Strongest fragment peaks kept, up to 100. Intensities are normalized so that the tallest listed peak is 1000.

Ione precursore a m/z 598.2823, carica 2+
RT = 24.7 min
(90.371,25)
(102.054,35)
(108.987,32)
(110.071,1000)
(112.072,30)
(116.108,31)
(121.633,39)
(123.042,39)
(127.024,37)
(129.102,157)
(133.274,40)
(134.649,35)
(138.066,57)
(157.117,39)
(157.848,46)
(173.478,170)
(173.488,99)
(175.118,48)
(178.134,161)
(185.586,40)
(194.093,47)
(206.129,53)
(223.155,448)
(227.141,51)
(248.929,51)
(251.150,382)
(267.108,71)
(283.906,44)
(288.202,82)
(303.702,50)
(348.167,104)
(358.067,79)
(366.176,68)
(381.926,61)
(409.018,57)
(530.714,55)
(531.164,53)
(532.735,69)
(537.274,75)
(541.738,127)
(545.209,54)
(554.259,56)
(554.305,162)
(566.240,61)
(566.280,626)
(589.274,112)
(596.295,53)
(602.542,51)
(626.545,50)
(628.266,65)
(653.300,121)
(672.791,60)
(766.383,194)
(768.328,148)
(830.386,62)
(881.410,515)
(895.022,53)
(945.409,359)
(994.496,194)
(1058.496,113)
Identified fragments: 102.054 [imm E]; 110.071 [imm H]; 223.155 [a2]; 251.150 [b2]; 267.108 [int. EH]; 288.202 [y2]; 348.167 [b3-H2O]; 366.176 [b3]; 532.735 [b8^2]; 537.274 [y4-NH3]; 554.305 [y4]; 566.280 [p-CH4SO^2]; 589.274 [p-H2O^2]; 766.383 [y6-CH4SO]; 830.386 [y6]; 881.410 [y7-CH4SO]; 945.409 [y7]; 994.496 [y8-CH4SO]; 1058.496 [y8]
Putative peptide: HLDM[Oxidation]EHERL
Est. probability: 0.99
Modified residues: oxidation on M4 | Calculated mass: 1194.5452 Da | Error: +4.1 ppm | Bonds covered: 6 of 8 | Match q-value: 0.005 | Protein match: Myb/SANT-like DNA-binding domain-containing protein 4 (MSANTD4, Q8NCY6) | Species: Homo sapiens | Order not fixed by the main ion series: M4-E5, H6-E7

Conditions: The biological material was derived from Homo sapiens. The peptides went into the measurement without being digested by a protease. Precursors were fragmented using HCD; instrument: Orbitrap Fusion.